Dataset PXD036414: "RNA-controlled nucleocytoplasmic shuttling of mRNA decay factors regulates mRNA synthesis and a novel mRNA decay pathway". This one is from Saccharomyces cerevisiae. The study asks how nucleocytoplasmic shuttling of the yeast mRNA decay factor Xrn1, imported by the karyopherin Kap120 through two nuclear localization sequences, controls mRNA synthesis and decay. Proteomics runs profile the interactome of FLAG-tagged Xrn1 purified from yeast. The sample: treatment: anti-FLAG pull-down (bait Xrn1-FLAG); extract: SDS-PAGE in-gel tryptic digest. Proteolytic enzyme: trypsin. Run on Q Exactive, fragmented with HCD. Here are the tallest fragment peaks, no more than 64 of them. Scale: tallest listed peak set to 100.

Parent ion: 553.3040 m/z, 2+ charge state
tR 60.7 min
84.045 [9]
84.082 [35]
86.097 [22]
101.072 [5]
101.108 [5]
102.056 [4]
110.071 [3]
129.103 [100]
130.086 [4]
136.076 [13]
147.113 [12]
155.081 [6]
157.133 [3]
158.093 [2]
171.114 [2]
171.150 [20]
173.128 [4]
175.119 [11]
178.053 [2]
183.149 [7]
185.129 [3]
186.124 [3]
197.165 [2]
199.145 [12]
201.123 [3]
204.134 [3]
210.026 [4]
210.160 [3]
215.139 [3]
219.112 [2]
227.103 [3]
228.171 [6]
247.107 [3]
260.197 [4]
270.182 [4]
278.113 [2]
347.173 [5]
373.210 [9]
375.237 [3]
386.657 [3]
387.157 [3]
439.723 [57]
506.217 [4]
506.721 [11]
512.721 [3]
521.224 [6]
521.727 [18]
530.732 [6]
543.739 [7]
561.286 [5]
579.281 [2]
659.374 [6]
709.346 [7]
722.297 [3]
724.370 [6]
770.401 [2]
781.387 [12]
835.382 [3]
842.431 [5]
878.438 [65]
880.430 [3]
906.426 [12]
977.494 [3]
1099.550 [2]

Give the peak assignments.
y1 (175.12) | y3 (375.24) | y6 (724.37) | y7 (781.39) | y8 (878.44) | y8(2+) (439.72) | b2 (228.17) | y1-17 (158.09) | b2-18 (210.16) | a1 (101.11) | GYG internal (278.11) | immonium E-18 (84.05) | immonium K-17 (84.08) | immonium L/I (86.10) | immonium E (102.06) | immonium Y (136.08)

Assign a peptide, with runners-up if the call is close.
KVPGYGESIR
Estimated confidence: 0.99

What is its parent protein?
Ribosome biogenesis protein ERB1 (ERB1, Q04660), residues 376 to 385.